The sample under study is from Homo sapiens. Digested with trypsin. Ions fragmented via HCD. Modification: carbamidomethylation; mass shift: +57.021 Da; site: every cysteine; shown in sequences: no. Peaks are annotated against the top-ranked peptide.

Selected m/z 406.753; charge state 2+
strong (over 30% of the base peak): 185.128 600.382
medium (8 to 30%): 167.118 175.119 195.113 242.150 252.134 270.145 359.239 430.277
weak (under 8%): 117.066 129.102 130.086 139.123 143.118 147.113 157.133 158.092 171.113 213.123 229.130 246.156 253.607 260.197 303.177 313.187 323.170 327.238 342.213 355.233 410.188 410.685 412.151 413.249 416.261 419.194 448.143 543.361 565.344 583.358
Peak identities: 175.119 [y1], 246.156 [y2], 359.239 [y3], 430.277 [y4], 543.361 [y5], 600.382 [y6], 213.123 [b2], 270.145 [b3], 158.092 [y1-NH3], 229.130 [y2-NH3], 342.213 [y3-NH3], 413.249 [y4-NH3], 583.358 [y6-NH3], 195.113 [b2-H2O], 252.134 [b3-H2O], 185.128 [a2], 242.150 [a3], 143.118 [internal IG-CO], 171.113 [internal IG], 355.233 [internal IGLA]
ID: (+42.01)-GIGLAIAR - 99%
PTMs: acetylation on the N-terminus
Theoretical neutral mass: 811.4916 Da
Intensity explained: 80%
Measured neutral mass: 811.491 Da